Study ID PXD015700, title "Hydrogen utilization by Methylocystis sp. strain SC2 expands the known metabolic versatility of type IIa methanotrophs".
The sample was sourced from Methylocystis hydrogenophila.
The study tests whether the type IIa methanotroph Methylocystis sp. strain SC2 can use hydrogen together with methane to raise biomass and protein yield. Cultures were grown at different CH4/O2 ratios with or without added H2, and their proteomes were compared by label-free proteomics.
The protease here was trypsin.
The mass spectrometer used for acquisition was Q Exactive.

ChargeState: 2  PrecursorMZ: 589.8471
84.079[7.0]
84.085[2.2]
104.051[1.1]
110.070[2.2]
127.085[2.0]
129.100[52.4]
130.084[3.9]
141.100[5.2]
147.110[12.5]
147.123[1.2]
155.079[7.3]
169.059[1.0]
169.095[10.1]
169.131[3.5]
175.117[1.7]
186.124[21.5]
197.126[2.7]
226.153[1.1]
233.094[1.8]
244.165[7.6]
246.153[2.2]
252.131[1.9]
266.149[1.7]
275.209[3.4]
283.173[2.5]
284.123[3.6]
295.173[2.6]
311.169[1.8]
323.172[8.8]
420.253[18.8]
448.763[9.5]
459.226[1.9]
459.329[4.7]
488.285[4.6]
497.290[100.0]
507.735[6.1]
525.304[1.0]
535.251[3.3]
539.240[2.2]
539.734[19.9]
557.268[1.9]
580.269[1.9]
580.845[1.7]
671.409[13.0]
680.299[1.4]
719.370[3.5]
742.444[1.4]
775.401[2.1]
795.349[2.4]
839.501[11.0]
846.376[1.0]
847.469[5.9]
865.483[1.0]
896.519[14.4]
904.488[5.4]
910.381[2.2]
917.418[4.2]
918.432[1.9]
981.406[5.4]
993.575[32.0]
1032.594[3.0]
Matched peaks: 147.11 [y1], 275.21 [y2], 459.33 [y4], 671.41 [y6], 742.44 [y7], 839.50 [y8], 420.25 [y8^2], 896.52 [y9], 448.76 [y9^2], 993.58 [y10], 497.29 [y10^2], 186.12 [b2], 283.17 [b3], 904.49 [b10], 130.08 [y1-17], 488.29 [y10-18^2], 169.10 [b2-17], 266.15 [b3-17], 323.17 [b4-17], 580.85 [precursor-18^2], 226.15 [KP internal], 284.12 [APD internal], 525.30 [PDALK internal], 535.25 [PGPAPD internal], 84.08 [K-17 immonium]
Best candidate: GKPGPAPDALKK
Posterior probability: 99%
Competing matches: none in contention
Theoretical neutral mass: 1177.6819 Da | Precursor error: -1.9 ppm | Share of listed intensity explained: 64%